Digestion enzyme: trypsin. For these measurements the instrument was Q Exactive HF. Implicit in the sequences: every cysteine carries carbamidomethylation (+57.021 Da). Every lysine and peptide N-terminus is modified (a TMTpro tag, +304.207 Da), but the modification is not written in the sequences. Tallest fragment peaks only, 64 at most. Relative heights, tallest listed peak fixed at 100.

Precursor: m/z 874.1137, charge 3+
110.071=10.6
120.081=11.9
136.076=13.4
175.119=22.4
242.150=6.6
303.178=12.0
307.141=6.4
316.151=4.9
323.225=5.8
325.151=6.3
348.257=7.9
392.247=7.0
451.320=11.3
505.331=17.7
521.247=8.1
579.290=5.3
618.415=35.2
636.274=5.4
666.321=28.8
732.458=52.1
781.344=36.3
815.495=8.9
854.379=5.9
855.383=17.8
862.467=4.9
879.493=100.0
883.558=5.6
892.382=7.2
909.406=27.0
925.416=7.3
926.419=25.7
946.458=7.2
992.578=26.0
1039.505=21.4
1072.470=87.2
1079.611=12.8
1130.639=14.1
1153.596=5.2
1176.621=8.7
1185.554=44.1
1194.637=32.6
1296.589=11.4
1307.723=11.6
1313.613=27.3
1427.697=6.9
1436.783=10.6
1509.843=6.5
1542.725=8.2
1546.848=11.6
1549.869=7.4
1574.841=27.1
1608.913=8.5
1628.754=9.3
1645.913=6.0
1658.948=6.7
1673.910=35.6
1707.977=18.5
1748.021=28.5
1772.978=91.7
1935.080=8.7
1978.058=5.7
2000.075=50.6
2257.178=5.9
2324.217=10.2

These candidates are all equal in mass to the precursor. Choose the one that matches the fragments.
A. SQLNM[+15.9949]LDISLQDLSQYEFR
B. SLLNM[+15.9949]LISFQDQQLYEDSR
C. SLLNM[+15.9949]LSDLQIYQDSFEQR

(C)

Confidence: confident, 99%
Matched peaks: [(120.08, "imm(F)"), (136.08, "imm(Y)"), (175.12, "y1+"), (242.15, "LQ internal"), (303.18, "y2+"), (316.15, "LSD internal"), (325.15, "y5-NH3++"), (392.25, "b1+"), (505.33, "b2+"), (579.29, "y4+"), (618.42, "b3+"), (666.32, "y5+"), (732.46, "b4+"), (781.34, "y6+"), (815.50, "b5-CH4SO+"), (862.47, "b5-NH3+"), (879.49, "b5+"), (892.38, "y7-NH3+"), (909.41, "y7+"), (992.58, "b6+"), (1072.47, "y8+"), (1079.61, "b7+"), (1130.64, "b8-CH4SO+"), (1176.62, "b8-H2O+"), (1185.55, "y9+"), (1194.64, "b8+"), (1296.59, "y10-NH3+"), (1307.72, "b9+"), (1313.61, "y10+"), (1628.75, "y13+"), (1978.06, "b15-CH4SO+")]